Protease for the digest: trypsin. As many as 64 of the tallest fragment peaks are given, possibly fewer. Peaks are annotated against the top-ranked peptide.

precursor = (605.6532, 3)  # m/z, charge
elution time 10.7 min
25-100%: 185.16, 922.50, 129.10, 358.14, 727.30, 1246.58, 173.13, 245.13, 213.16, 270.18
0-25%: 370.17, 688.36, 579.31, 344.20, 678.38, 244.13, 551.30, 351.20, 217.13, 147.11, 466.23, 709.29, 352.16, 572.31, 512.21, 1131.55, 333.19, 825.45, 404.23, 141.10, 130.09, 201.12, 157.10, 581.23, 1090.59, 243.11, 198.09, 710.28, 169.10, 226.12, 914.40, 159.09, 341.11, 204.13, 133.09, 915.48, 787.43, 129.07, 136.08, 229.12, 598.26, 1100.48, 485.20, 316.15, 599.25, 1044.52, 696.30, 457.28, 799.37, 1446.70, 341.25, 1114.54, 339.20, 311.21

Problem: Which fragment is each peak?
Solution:
- y1, 147.11
- y2, 333.19
- y3, 404.23
- y4, 551.30
- y5, 688.36
- y6, 787.43
- y7, 915.48
- y8, 1044.52
- y9, 1131.55
- y10, 1246.58
- y12, 1446.70
- b2, 213.16
- b3, 270.18
- y1-H2O, 129.10
- y1-NH3, 130.09
- y9-NH3, 1114.54
- a2, 185.16
- int. GVS-H2O, 226.12
- int. GVS, 244.13
- int. SID, 316.15
- imm(W), 159.09

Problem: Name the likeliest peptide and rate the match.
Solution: VIGVSIDSEQVHFAWK (prob. 99%)